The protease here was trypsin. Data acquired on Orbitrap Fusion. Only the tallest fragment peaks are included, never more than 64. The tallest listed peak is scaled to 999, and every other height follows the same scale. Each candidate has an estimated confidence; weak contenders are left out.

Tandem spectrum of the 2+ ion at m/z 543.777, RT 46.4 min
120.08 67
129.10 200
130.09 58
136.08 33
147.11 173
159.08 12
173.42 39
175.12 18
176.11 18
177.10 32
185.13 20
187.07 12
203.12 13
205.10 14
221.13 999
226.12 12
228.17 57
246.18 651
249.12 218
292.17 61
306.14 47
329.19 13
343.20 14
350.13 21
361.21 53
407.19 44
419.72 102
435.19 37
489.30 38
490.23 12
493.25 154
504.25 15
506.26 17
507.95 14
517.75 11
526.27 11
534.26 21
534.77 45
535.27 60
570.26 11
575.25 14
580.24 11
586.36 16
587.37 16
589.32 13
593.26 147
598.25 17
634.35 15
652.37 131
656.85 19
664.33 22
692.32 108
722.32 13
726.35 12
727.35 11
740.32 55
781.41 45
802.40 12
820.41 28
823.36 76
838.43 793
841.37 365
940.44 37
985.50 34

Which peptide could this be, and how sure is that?
TFGEYKDVK
Confidence: 0.99
Also possible: n/a

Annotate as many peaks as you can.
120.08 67 F immonium
129.10 200 y1-H2O
130.09 58 y1-NH3
136.08 33 Y immonium
147.11 173 y1
159.08 12 int(GE-CO)
173.42 39 n/a
175.12 18 n/a
176.11 18 n/a
177.10 32 int(FG-CO)
185.13 20 n/a
187.07 12 int(GE)
203.12 13 n/a
205.10 14 int(FG)
221.13 999 a2
226.12 12 n/a
228.17 57 y2-H2O
246.18 651 y2
249.12 218 b2
292.17 61 int(YK)
306.14 47 b3
329.19 13 n/a
343.20 14 y3-H2O
350.13 21 int(GEY)
361.21 53 y3
407.19 44 a4
419.72 102 y7++
435.19 37 b4
489.30 38 y4
490.23 12 n/a
493.25 154 y8++
504.25 15 n/a
506.26 17 int(YKDV)
507.95 14 n/a
517.75 11 n/a
526.27 11 n/a
534.26 21 n/a
534.77 45 parent-H2O++
535.27 60 parent-NH3++
570.26 11 n/a
575.25 14 n/a
580.24 11 b5-H2O
586.36 16 n/a
587.37 16 n/a
589.32 13 n/a
593.26 147 n/a
598.25 17 b5
634.35 15 y5-H2O
652.37 131 y5
656.85 19 n/a
664.33 22 n/a
692.32 108 n/a
722.32 13 n/a
726.35 12 n/a
727.35 11 n/a
740.32 55 n/a
781.41 45 y6
802.40 12 n/a
820.41 28 y7-H2O
823.36 76 b7-H2O
838.43 793 y7
841.37 365 b7
940.44 37 b8
985.50 34 y8

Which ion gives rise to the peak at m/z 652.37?
The ion y5 accounts for m/z 652.37: the last 5 residues (YKDVK), charge 1+.

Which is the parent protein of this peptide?
GHMP kinase, N-terminal domain protein (CLOSTASPAR_02360, C0CZD3, [Clostridium] asparagiforme), residues 45 to 53.

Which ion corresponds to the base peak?
The ion observed at m/z 221.13 is a2. It represents the first 2 residues (TF), charge 1+, minus CO.